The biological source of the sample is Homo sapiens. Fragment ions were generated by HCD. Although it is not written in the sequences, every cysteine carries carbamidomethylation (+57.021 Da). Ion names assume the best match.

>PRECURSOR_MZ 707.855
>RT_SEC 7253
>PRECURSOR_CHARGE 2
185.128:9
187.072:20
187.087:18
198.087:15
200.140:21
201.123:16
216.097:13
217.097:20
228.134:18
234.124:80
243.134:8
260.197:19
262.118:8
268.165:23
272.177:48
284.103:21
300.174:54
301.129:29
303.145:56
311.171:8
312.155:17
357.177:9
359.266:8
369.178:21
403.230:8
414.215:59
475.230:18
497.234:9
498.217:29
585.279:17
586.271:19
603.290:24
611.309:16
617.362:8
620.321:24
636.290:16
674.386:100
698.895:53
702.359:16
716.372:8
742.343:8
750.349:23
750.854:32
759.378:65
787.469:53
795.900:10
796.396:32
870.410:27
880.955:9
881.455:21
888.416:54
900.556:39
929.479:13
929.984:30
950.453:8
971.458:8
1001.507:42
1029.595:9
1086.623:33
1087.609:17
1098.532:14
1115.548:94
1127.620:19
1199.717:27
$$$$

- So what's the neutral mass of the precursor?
  Mass (neutral) 1413.695 Da, computed as (m/z − 1.00728) × 2.

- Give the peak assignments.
  272.177 a2, 300.174 b2, 303.145 y2, 357.177 int. NLE, 414.215 b3, 475.230 y4, 585.279 y5-H2O, 603.290 y5, 702.359 y6, 759.378 y7, 870.410 y8-H2O, 888.416 y8, 1001.507 y9, 1098.532 y10-NH3, 1115.548 y10

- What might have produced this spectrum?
  IWNLEGVQTAHF, probability 0.90

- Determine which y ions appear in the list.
  y2, y4, y5, y6, y7, y8, y9 and y10.

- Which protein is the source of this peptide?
  Nucleoporin Nup37 (NUP37, Q8NFH4), residues 151 to 162.